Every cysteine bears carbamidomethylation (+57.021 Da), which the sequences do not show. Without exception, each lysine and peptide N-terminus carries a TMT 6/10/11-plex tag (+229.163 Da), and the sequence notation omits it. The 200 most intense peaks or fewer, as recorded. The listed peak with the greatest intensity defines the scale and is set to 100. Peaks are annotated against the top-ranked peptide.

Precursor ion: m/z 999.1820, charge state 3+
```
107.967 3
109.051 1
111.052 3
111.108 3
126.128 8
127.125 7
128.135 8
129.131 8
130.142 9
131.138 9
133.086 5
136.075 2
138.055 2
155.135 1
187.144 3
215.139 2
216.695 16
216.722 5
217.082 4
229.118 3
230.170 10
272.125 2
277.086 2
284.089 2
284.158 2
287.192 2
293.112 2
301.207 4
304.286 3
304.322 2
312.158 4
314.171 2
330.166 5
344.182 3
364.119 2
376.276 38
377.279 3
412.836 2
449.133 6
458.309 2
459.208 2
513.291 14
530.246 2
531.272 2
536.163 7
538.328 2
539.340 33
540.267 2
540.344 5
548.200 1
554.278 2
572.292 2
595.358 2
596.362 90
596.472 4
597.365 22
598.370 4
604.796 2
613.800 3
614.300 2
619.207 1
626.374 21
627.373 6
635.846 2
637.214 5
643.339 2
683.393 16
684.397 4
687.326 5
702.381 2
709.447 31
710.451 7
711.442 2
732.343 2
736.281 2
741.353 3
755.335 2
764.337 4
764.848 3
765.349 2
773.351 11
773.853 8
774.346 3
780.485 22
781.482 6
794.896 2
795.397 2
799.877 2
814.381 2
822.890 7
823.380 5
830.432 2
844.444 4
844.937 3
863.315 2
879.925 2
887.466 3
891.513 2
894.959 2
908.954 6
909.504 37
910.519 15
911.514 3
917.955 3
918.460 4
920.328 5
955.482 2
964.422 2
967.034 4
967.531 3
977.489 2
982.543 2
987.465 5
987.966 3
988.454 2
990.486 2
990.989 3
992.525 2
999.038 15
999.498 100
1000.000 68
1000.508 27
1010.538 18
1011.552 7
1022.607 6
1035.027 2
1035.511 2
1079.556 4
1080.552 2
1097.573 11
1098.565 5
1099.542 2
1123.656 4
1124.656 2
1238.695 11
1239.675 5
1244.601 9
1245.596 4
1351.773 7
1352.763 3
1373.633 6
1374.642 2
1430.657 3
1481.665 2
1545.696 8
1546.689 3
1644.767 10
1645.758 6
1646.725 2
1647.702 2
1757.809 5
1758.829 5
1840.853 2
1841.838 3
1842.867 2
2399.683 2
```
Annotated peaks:
596.36,y3+
376.28,y1+
909.50,b7+
539.34,y2+
709.45,y4+
597.37,y3+ 13C
780.49,y5+
626.37,b4+
1010.54,b8+
683.39,b5+
513.29,b3+
1238.70,y9+
1097.57,b9+
1644.77,b14+
230.17,tag ion
1244.60,b10+
130.14,reporter
131.14,reporter
129.13,reporter
128.14,reporter
1545.70,b13+
126.13,reporter
127.13,reporter
1351.77,y10+
710.45,y4+ 13C
1022.61,y7+
781.48,y5+ 13C
1645.76,b14+ 13C
627.37,b4+ 13C
449.13,internal-M(ox)EGD
1373.63,b11+
330.17,internal-LDT
540.34,y2+ 13C
598.37,y3+ 13C2
217.08,internal-DT
1123.66,y8+
684.40,b5+ 13C
1079.56,b9-H2O+
1245.60,b10+ 13C
312.16,internal-LDT-H2O
377.28,y1+ 13C
344.18,internal-TLE
187.14,internal-TL-CO
1546.69,b13+ 13C
229.12,internal-LD
1430.66,b12+
314.17,internal-LEA
272.13,internal-GDV
215.14,internal-TL
1124.66,y8+ 13C
891.51,y6-H2O+
1099.54,y18-H2O++
277.09,internal-M(ox)E
1080.55,b9-H2O+ 13C
364.12,internal-SM(ox)E
992.53,b8-H2O+
136.08,Y immonium
1035.51,y17-NH3++
1035.03,y17-H2O++
982.54,a8+
1374.64,b11+ 13C
287.19,b1+
459.21,internal-DTLE
ID: GPELGPETSM(ox)EGDVLDTLEALGYK
Certainty: 99%
Modifications: oxidation on M10
Calculated mass: 2994.5149 Da
Cleavages seen: 20 of 23
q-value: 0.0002
Neutral mass: 2994.524 Da
Order not shown by the fragments: P2-E3, P6-E7, L18-E19

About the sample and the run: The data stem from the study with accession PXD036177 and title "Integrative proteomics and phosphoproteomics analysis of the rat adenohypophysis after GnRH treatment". Taxonomy: Rattus norvegicus. The sample: material: adenohypophysis; multiplexed conditions: negative control and GnRH (gonadorelin) treated. Protease used: trypsin. Instrument: Q Exactive HF; fragmentation: HCD.